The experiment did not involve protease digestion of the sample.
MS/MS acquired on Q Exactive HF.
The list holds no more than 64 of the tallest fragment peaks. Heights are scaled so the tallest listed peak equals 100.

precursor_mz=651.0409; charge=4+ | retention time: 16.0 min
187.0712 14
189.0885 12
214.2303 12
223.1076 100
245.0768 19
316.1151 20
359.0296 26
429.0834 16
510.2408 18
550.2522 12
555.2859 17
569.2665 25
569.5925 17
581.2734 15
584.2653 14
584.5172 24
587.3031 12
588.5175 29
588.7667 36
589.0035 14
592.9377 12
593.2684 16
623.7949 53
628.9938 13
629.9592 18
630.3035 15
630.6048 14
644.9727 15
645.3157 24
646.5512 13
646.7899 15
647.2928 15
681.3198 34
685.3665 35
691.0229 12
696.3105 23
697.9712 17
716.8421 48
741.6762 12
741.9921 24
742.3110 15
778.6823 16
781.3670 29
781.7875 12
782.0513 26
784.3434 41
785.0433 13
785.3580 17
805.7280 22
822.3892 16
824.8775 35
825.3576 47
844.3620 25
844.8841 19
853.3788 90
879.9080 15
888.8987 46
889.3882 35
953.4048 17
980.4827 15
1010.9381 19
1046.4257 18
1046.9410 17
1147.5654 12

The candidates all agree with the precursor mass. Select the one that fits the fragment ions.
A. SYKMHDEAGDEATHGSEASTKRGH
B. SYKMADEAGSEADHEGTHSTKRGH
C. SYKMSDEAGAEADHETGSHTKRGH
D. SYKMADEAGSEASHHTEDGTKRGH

B, sequence SYKMADEAGSEADHEGTHSTKRGH. The b and y ions that match come to 7 for A, 23 for B, 12 for C and 19 for D.

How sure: 99%
Interpreted peaks: 187.07: internal AD, 189.09: internal ST, 223.11: a2, 245.08: internal DE, 316.12: internal ADE, 510.24: b4, 550.25: y15(3+), 555.29: y10(2+), 569.27: y16(3+), 569.59: y16(3+) iso1, 581.27: b5, 588.52: y22(4+), 588.77: y22(4+) iso1, 592.94: y17(3+), 593.27: y17(3+) iso1, 623.79: y11(2+), 646.55: precursor-H2O(4+), 646.79: precursor-NH3(4+), 681.32: y12(2+), 685.37: y6, 696.31: b6, 697.97: y20(3+), 716.84: y13(2+), 741.68: y21(3+), 781.37: y14(2+), 784.34: y22(3+), 824.88: y15(2+), 825.36: b7, 844.36: y16-H2O(2+), 844.88: y16-NH3(2+), 853.38: y16(2+), 879.91: y17-H2O(2+), 888.90: y17(2+), 889.39: y17(2+) iso1, 953.40: b9, 980.48: y9, 1010.94: y19(2+), 1046.43: y20(2+), 1046.94: y20(2+) iso1